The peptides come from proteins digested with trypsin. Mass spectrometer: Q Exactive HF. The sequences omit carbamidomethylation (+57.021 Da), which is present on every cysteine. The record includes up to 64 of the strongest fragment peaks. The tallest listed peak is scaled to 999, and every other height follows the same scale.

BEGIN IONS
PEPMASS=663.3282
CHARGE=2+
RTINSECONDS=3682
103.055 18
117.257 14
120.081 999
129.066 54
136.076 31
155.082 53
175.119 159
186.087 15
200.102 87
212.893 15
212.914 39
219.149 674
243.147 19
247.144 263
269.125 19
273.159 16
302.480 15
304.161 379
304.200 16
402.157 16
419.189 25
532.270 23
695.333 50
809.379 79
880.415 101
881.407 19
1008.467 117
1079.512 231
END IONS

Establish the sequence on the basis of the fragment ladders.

The uncharged mass of the precursor at m/z 663.3282 (2+) is 1324.642 Da.

y ladder (C-terminus first), start = water + proton (19.018):
y1 175.119: +156.101 = R
y2 304.161: +129.042 = E
y3 419.189: +115.028 = D
y4 532.270: +113.081 = L/I
y5 695.333: +163.063 = Y
y6 809.379: +114.046 = N
y7 880.415: +71.036 = A
y ion 1008.467: +128.052 = perhaps Q, or A + G (order unknown)
y ion 1079.512: +71.045 = A
Remaining mass between the last y ion and MH+: 246.14 = perhaps F + V (order unknown)

Putting the steps together: [246.14 Da]A[128.052 Da]ANYLDER. This is not a full sequence. Read L as L or I.

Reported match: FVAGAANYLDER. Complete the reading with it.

246.14: FV, 246.137 by calculation
128.052: GA, 128.059 by calculation
Calculated mass 1324.641 Da; observed 1324.642 Da.

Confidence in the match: confident, 98%
Fragment annotation: 175.119 (y_1), 304.161 (y_2), 419.189 (y_3), 532.270 (y_4), 695.333 (y_5), 809.379 (y_6), 880.415 (y_7), 1008.467 (y_9), 1079.512 (y_10), 247.144 (b_2), 219.149 (a_2), 129.066 (int AG), 186.087 (int AN), 200.102 (int AGA), 120.081 (imm. F), 136.076 (imm. Y)